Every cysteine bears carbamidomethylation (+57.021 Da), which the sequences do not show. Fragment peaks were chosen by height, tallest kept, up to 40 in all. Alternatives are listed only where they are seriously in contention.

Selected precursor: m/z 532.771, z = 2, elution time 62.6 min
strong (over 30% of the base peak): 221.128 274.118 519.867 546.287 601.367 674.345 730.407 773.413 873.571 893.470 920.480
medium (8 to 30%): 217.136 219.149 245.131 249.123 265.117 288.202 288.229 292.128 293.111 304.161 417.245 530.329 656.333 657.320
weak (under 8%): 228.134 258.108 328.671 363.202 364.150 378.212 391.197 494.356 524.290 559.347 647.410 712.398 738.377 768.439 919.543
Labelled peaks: {"674.345": "y5", "773.413": "y6", "274.118": "b2-H2O", "546.287": "y4", "920.480": "y7", "417.245": "y3", "657.320": "y5-NH3", "292.128": "b2", "656.333": "y5-H2O", "304.161": "y2", "391.197": "b3", "328.671": "y5-H2O^2+", "228.134": "VQ internal", "363.202": "a3", "258.108": "QE internal"}
Proposed sequence: [Carbamyl]-TFVQELER
P(correct): 99%
Runners-up: -
Modifications: carbamylation on the N-terminus
Elemental formula: C46H73N13O16
Theoretical neutral mass: 1063.5298 Da
Cleavages seen: 6 of 7
Protein match: Unconventional myosin-XVIIIa (MYO18A, Q92614)
Protein positions: 827-834
Protein's organism: Homo sapiens

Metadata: The specimen is from Homo sapiens. Sample conditions: strain: BT-474; material: cultured breast cancer cells; extract: full proteome, hydrophilic strong anion exchange fractionation; fraction: 10. Protease used: trypsin. Fragmentation was carried out by HCD.